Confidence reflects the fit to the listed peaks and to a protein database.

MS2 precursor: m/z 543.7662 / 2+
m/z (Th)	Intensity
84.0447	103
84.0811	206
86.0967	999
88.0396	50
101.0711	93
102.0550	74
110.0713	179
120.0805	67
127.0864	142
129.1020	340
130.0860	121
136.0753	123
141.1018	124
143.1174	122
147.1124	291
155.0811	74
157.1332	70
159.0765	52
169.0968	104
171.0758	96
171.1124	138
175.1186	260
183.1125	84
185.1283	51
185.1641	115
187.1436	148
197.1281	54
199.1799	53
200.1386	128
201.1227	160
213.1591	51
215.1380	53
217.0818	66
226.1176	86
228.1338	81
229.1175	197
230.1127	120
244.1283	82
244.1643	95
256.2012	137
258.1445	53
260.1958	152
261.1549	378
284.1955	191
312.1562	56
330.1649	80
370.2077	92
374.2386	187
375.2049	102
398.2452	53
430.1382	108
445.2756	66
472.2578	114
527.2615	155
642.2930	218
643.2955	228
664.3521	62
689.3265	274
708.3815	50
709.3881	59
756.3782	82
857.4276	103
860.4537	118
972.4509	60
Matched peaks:
- 84.0811: immonium K-NH3
- 86.0967: immonium L/I
- 88.0396: immonium D
- 127.0864: a2
- 129.1020: y1-H2O
- 130.0860: y1-NH3
- 147.1124: y1
- 155.0811: b2
- 226.1176: int SGV-H2O
- 244.1283: int SGV
- 260.1958: y2
- 430.1382: int PC(cam)GD
- 689.3265: y6
Call: GPSGVPC(cam)GDIK
Assignment confidence: high, 90%
Modifications: carbamidomethylation on C7 | Formula: C45H75N13O16S | Bond coverage: 4 of 10 | Protein match: Metabotropic glutamate receptor 7 (Grm7, Q68ED2) | Organism: Mus musculus

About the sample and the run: Sample origin: Mus musculus. Experimental condition: genotype: wild type. Enzymatic digestion was performed using trypsin. Instrument and fragmentation method: Q Exactive Plus, HCD.